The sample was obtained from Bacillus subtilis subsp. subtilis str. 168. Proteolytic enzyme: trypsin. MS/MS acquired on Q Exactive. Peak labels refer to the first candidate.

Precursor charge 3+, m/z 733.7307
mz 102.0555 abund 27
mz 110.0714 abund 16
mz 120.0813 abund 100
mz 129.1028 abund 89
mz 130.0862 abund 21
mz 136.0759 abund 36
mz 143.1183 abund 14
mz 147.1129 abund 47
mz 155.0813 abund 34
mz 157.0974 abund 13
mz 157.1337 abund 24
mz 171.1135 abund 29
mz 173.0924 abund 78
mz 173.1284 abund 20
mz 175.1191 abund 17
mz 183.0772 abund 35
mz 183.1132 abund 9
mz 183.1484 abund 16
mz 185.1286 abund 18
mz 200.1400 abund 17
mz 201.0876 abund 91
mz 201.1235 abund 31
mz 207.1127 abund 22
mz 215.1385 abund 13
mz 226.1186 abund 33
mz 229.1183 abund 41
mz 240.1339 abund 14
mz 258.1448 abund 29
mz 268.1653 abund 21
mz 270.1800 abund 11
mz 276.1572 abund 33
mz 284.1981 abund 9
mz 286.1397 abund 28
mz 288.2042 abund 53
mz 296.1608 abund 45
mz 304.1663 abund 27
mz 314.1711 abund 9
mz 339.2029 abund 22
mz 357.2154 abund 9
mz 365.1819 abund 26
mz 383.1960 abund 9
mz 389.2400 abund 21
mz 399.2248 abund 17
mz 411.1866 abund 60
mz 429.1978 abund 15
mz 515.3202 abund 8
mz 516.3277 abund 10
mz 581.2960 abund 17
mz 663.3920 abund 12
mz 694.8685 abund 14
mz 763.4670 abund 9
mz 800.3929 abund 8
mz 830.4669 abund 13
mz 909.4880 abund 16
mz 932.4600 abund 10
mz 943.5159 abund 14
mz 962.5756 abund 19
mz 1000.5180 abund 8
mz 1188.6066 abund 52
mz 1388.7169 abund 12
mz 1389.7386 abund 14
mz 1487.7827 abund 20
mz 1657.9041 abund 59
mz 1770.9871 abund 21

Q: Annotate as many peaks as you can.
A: [(201.0876, "b2+"), (129.1028, "y1-H2O+"), (173.0924, "a2+"), (411.1866, "b4-H2O+"), (1657.9041, "y16+"), (1188.6066, "y11+"), (147.1129, "y1+"), (296.1608, "b3-H2O+"), (229.1183, "int(LD)"), (183.0772, "b2-H2O+"), (276.1572, "y2+"), (201.1235, "int(SI)"), (258.1448, "y2-H2O+"), (171.1135, "int(LG)"), (286.1397, "int(DLG)"), (102.0555, "a1+"), (157.1337, "int(AL-CO)"), (1770.9871, "y17+"), (389.2400, "y3+"), (130.0862, "y1-NH3+"), (173.1284, "int(SI-CO)"), (1487.7827, "y14+"), (185.1286, "int(AL)"), (399.2248, "int(LDLG)"), (581.2960, "b6-H2O+"), (200.1400, "int(AK)"), (429.1978, "b4+"), (143.1183, "int(LG-CO)"), (694.8685, "y13++"), (943.5159, "y18++"), (1388.7169, "y13+"), (270.1800, "int(GLV)"), (932.4600, "y8+"), (183.1132, "int(SI-H2O)"), (314.1711, "b3+"), (357.2154, "int(GLVS)"), (284.1981, "int(LGL)")]

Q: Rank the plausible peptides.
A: EALDLGLVSIGAKDEAEVIEK
Chance of being right: 0.99

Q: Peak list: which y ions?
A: y1, y2, y3, y8, y11, y13, y14, y16, y17 and y18.